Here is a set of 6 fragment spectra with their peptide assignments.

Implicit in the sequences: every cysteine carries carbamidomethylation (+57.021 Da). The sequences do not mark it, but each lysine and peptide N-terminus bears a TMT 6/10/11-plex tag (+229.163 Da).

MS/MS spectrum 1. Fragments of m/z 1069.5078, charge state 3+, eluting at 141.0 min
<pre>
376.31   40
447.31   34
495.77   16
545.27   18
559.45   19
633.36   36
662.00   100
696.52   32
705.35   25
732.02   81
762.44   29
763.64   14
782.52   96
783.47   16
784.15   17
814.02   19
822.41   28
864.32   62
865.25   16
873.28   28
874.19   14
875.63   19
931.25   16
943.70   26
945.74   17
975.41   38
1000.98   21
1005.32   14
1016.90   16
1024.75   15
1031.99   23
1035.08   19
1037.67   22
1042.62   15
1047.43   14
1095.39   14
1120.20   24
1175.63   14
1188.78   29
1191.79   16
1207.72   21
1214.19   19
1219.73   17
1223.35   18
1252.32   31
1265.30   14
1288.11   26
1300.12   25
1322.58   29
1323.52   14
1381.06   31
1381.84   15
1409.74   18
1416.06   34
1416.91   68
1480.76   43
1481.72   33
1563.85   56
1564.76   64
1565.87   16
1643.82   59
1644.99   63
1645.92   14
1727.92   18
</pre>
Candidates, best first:
1. EADPSNFANFSAYPSEEDMIEWAK (90%)
PTMs: only the fixed ones
Elemental formula: C138[13C]8H210N30[15N]2O47S
Theoretical neutral mass: 3205.4956 Da
Cleavages seen: 12 of 23
Protein: Epidermal growth factor receptor substrate 15 (EPS15, P42566)
Position in protein: 837-860
Annotation: 662.00 is b10++ | 782.52 is y11++ | 732.02 is b12-H2O++ | 1564.76 is y11 isotope | 1644.99 is b13 isotope | 864.32 is y12++ | 1643.82 is b13 | 1563.85 is y11 | 1480.76 is b12 | 376.31 is y1 | 633.36 is y3 | 447.31 is y2 | 1416.06 is b23++ | 1481.72 is b12 isotope | 1381.06 is b22++ | 762.44 is y4 | 1322.58 is b10 | 822.41 is b13++ | 705.35 is b11++ | 875.63 is y5 | 1214.19 is b20-H2O++ | 545.27 is b3 | 1409.74 is b11 | 1223.35 is b20++ | 1016.90 is y15++ | 495.77 is b7++ | 1175.63 is b9 | 763.64 is y4 isotope | 1323.52 is b10 isotope

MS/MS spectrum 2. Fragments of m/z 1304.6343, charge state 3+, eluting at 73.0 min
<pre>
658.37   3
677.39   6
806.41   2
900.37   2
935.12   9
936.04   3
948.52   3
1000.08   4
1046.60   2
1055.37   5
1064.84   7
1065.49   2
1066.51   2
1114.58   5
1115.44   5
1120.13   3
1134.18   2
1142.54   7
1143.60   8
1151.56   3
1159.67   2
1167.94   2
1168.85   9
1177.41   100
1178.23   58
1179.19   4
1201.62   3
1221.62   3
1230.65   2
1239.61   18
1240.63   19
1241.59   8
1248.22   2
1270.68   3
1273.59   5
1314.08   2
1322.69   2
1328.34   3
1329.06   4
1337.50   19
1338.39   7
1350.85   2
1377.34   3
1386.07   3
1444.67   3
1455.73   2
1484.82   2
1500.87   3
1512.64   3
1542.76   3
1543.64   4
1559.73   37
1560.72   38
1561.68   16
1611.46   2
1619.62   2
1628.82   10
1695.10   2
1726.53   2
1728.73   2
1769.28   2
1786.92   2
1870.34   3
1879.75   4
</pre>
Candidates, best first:
1. EVAENQQNQSSDPEEEKGSQPPPAAESQSSLR (90%)
PTMs: only the fixed ones
Elemental formula: C155[13C]8H261N45[15N]2O64
Theoretical neutral mass: 3910.8823 Da
Cleavages seen: 11 of 31
Protein: Band 4.1-like protein 2 (EPB41L2, O43491)
Position in protein: 29-60
Annotation: 1177.41 is y20++ | 1560.72 is b12 isotope | 1559.73 is b12 | 1337.50 is b20++ | 1239.61 is y12 | 1628.82 is a13 | 935.12 is y16++ | 1168.85 is y20-NH3++ | 677.39 is y6 | 1114.58 is a8 | 1543.64 is b12-NH3 isotope | 1542.76 is b12-NH3 | 658.37 is b4 | 1444.67 is b11 | 1270.68 is b9 | 1221.62 is y12-H2O | 948.52 is y9 | 1769.28 is b29++ | 900.37 is b6 | 806.41 is y7

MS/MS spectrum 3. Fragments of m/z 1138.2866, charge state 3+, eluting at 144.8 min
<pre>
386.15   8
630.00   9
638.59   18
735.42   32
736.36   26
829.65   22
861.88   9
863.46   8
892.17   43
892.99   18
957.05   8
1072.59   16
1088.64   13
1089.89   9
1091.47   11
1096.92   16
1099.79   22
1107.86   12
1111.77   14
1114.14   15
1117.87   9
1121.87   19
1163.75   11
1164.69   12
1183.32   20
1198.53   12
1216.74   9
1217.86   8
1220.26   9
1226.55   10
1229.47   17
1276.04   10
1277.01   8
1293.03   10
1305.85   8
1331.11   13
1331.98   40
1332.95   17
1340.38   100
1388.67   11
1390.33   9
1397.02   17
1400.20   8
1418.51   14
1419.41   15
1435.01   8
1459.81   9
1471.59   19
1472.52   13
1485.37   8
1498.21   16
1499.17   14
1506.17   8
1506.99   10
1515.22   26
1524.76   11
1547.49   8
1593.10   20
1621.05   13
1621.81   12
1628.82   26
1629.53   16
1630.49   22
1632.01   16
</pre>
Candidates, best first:
1. GVSFDQANNLLIEPARIEEEELTLTILR (90%)
PTMs: only the fixed ones
Elemental formula: C148[13C]4H251N38[15N]O49
Theoretical neutral mass: 3411.8452 Da
Cleavages seen: 11 of 27
Protein: Protein scribble homolog (SCRIB, Q14160)
Position in protein: 706-733
Annotation: 892.17 is y15++ | 735.42 is b5 | 829.65 is y7 | 1183.32 is y20++ | 1388.67 is b11 | 1163.75 is b19++ | 1293.03 is b21++ | 1276.04 is y22++ | 1506.99 is b25++ | 1216.74 is y10 | 1400.20 is b23++ | 1506.17 is y26-NH3++ | 863.46 is b6 | 386.15 is b2 | 1217.86 is y10 isotope

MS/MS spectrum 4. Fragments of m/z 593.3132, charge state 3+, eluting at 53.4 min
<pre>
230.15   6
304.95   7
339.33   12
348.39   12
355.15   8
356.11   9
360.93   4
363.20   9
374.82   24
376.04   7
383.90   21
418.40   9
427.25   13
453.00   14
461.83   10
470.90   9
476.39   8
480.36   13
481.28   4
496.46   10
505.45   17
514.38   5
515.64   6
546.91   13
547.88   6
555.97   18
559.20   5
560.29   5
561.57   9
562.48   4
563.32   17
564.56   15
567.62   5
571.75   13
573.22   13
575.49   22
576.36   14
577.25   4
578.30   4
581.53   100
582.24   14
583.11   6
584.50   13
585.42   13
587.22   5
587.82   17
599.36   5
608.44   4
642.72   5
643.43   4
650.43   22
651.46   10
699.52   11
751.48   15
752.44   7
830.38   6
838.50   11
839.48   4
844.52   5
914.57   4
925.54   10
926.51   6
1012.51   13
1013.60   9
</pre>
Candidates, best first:
1. LHQSASSSTSSLSTR (99%)
PTMs: only the fixed ones
Elemental formula: C69[13C]4H125N22[15N]O28
Theoretical neutral mass: 1776.9169 Da
Cleavages seen: 11 of 14
Protein: Rho guanine nucleotide exchange factor 11 (ARHGEF11, O15085)
Position in protein: 648-662
Annotation: 650.43 is y6 | 383.90 is b5++ | 555.97 is b9-H2O++ | 505.45 is b8-H2O++ | 563.32 is y5 | 751.48 is y7 | 480.36 is b2 | 427.25 is b6++ | 1012.51 is y10 | 348.39 is b4++ | 838.50 is y8 | 699.52 is b12-H2O++ | 461.83 is b7-H2O++ | 925.54 is y9 | 651.46 is y6 isotope | 1013.60 is y10 isotope | 363.20 is y3 | 470.90 is b7++ | 476.39 is y4 | 752.44 is y7 isotope | 926.51 is y9 isotope | 514.38 is b8++ | 599.36 is b10-H2O++ | 481.28 is b2 isotope | 839.48 is y8 isotope | 608.44 is b3

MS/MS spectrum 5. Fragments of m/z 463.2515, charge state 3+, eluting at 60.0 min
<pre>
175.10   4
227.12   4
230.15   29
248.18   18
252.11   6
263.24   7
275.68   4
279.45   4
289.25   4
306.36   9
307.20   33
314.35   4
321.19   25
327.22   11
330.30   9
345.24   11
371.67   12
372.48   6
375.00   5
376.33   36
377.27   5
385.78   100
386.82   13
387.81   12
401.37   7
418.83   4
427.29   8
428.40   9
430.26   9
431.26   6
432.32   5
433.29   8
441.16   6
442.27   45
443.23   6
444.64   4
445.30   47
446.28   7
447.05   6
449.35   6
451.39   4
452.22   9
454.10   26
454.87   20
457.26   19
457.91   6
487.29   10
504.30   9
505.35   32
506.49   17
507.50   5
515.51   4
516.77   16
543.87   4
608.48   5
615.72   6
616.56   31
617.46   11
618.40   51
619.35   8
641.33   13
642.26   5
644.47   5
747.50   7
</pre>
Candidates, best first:
1. NCHELEK (99%)
PTMs: only the fixed ones
Elemental formula: C53[13C]8H100N14[15N]2O18S
Theoretical neutral mass: 1386.7331 Da
Cleavages seen: 5 of 6
Annotation: 385.78 is b4++ | 618.40 is y3 | 442.27 is b5++ | 376.33 is y1 | 505.35 is y2 | 321.19 is b3++ | 641.33 is b3 | 487.29 is b2-NH3 or y2-H2O | 504.30 is b2 | 619.35 is y3 isotope | 747.50 is y4 | 377.27 is y1 isotope | 642.26 is b3 isotope

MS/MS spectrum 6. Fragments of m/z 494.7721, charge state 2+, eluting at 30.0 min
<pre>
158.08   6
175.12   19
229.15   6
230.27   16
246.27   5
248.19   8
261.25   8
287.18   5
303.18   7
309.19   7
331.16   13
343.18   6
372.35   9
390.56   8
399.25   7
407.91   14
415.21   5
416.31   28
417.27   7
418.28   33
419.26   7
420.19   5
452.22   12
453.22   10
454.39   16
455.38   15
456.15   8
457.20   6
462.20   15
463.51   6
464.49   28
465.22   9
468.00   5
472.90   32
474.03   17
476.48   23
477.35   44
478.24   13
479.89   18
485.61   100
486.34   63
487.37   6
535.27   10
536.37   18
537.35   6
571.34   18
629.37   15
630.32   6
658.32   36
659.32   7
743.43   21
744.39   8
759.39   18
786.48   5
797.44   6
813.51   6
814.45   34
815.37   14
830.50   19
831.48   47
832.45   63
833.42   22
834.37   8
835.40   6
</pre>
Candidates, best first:
1. TSPNNAR (98%)
PTMs: only the fixed ones
Elemental formula: C37[13C]4H70N13[15N]O14
Theoretical neutral mass: 987.5300 Da
Cleavages seen: 5 of 6
Protein: Chromodomain Y-like protein (CDYL, Q9Y232)
Position in protein: 128-134
Annotation: 485.61 is precursor-H2O++ | 658.32 is y6 | 814.45 is b6 | 418.28 is b2 | 743.43 is b5 | 175.12 is y1 | 571.34 is y5 | 629.37 is b4 | 815.37 is b6 isotope | 331.16 is b1 | 744.39 is b5 isotope | 303.18 is a1 | 659.32 is y6 isotope | 419.26 is b2 isotope | 630.32 is b4 isotope | 229.15 is y2-NH3 | 158.08 is y1-NH3 | 343.18 is y3-NH3 | 797.44 is b6-NH3 | 246.27 is y2 | 786.48 is a6

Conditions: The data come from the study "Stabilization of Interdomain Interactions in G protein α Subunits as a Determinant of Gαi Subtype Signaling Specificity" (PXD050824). organism=Homo sapiens. The digest was prepared with trypsin. Instrument used: Orbitrap Fusion. Fragmentation used: CID. MS2 resolution: low (0.5 m/z tolerance).